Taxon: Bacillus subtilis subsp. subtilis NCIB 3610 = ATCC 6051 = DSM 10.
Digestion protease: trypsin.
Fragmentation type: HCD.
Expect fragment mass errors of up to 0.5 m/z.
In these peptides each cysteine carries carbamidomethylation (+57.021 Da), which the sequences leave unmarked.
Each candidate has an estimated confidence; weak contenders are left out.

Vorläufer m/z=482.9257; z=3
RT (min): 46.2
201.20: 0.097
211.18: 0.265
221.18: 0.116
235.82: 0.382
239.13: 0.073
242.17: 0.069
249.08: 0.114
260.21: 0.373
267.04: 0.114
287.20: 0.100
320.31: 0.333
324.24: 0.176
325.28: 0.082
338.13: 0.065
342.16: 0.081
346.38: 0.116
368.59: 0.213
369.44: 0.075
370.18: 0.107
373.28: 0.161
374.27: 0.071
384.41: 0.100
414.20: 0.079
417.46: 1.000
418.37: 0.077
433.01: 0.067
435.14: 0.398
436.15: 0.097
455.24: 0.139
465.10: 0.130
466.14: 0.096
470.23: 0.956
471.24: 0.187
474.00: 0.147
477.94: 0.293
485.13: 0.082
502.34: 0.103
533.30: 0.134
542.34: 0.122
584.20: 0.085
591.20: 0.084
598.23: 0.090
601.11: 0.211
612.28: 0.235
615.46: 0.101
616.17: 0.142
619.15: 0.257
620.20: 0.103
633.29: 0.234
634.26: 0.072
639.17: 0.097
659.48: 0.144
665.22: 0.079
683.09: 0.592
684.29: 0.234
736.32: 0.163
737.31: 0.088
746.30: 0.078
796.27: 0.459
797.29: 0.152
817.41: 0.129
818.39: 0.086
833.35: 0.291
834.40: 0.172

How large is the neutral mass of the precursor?
From (m/z − 1.00728) × 3 we get 1445.755 Da.

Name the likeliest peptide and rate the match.
ESFEHALYPLLK
Confidence: 99%

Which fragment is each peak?
235.82  y4++
242.17  y2-H2O
260.21  y2
373.28  y3
470.23  y4
471.24  y4 M+1
477.94  y8++
542.34  y9++
612.28  b5-H2O
633.29  y5
634.26  y5 M+1
659.48  y11++
746.30  y6
817.41  y7
818.39  y7 M+1

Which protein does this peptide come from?
Phage-like element PBSX protein XkdF (xkdF, P54326), residues 192 to 203.

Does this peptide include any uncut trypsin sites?
No.